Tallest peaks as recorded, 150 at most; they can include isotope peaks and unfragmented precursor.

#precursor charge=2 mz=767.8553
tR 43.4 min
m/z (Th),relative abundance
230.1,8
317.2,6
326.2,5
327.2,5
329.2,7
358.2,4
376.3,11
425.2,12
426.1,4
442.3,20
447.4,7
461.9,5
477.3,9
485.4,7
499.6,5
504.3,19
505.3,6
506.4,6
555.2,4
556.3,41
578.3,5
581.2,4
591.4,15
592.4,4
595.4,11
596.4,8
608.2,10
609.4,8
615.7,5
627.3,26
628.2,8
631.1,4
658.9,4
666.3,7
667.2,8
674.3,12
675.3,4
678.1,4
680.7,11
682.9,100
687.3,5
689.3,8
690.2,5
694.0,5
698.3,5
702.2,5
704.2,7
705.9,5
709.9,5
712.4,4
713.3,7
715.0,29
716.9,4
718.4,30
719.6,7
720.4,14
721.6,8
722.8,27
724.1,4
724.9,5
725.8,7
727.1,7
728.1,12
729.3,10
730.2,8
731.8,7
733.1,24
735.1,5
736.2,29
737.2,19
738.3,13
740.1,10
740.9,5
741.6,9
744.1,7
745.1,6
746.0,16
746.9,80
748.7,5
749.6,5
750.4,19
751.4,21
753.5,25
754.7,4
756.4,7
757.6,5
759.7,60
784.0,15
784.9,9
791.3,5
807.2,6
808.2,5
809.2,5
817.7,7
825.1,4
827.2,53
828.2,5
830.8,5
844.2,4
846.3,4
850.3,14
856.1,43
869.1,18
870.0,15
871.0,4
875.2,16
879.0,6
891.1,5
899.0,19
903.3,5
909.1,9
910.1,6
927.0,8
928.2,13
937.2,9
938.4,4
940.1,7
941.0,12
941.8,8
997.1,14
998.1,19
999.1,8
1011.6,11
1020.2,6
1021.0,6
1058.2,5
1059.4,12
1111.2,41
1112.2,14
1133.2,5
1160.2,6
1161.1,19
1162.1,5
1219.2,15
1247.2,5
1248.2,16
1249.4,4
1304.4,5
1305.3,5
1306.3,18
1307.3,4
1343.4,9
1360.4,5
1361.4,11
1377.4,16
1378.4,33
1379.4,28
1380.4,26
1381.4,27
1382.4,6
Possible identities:
1) (+229.16)-SC(+57.02)MC(+57.02)TAGYSLR	probable
Elemental formula: C59[13C]4H104N17[15N]O20S3; Intensity explained: 7%; Measured neutral mass: 1533.696 Da
Matched peaks: 759.7 -> precursor-NH3++ | 750.4 -> b4-H2O or y7-NH3 | 595.4 -> y5 | 608.2 -> b3 | 477.3 -> b2 | 666.3 -> y6 | 317.2 -> b1 | 578.3 -> y5-NH3 | 358.2 -> y3-NH3

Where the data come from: This one is from Homo sapiens. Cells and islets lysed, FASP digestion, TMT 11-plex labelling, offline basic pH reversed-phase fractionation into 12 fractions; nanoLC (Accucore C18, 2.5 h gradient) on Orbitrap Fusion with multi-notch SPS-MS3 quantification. Experimental condition: run type: fraction series; material: hiPSC-derived pancreatic endocrine cells and adult pancreatic islets (mixed in TMT pool); extract: basic pH reversed-phase peptide fraction. Proteolysis was carried out with trypsin. Which instrument and fragmentation? Orbitrap Fusion and CID. Fragment tolerance: 0.5 m/z.